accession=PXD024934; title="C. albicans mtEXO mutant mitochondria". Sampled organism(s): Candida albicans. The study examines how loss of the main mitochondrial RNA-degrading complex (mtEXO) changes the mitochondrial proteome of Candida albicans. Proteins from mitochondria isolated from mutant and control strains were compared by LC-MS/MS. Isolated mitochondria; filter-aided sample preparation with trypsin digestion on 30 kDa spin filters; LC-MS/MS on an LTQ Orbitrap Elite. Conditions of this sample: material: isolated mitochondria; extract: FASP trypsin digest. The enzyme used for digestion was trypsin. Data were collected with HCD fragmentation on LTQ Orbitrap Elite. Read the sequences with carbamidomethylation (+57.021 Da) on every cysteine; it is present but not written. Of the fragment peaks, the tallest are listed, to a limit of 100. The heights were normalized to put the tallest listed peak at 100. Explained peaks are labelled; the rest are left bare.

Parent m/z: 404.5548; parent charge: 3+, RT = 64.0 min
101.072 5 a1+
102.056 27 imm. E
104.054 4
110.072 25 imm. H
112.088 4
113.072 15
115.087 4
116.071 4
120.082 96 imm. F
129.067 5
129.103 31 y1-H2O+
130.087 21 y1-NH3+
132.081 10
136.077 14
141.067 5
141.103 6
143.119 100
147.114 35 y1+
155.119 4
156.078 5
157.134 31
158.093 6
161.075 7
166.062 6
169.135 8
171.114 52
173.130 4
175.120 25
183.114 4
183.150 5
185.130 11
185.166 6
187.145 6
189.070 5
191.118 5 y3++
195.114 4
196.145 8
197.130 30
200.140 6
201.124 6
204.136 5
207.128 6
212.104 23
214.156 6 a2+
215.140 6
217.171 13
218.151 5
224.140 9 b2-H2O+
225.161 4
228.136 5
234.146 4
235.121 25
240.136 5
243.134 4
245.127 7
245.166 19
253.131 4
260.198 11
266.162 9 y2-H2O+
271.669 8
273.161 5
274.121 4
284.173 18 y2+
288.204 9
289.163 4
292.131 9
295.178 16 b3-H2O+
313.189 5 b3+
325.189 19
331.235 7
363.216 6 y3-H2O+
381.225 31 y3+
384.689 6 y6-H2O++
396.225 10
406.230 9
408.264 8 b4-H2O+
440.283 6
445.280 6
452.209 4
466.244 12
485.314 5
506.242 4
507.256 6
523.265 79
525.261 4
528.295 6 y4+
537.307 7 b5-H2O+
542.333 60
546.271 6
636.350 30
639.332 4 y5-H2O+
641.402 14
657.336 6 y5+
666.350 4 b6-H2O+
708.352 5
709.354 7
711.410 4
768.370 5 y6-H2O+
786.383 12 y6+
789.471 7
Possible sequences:
  QLAIEEFPHK (firm, 99%)
Modified residues: none | Elemental formula: C56H86N14O16 | Monoisotopic mass: 1210.6346 Da | Precursor error: +6.5 ppm | Share of listed intensity explained: 31% | Backbone bonds with an ion: 7 of 9 | Protein: Aspartate--tRNA ligase (CAALFM_C104030WA, A0A1D8PD81) | Position in protein: 487-496 | Protein's organism: Candida albicans | Precursor neutral mass: 1210.643 Da